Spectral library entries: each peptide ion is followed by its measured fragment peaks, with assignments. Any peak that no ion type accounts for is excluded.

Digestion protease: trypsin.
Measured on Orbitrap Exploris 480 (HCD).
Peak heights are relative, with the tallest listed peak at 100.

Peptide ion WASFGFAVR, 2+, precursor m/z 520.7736
m/z: 120.082 Int.: 11 imm(F)
m/z: 159.093 Int.: 51 imm(W)
m/z: 175.121 Int.: 13 y1
m/z: 230.130 Int.: 21 a2
m/z: 258.126 Int.: 9 b2
m/z: 345.230 Int.: 8 y3
m/z: 375.203 Int.: 8 GFAV internal
m/z: 492.292 Int.: 10 y4
m/z: 549.318 Int.: 33 y5
m/z: 696.385 Int.: 23 y6
m/z: 783.417 Int.: 100 y7
m/z: 854.458 Int.: 67 y8
Confidence in the match: 99%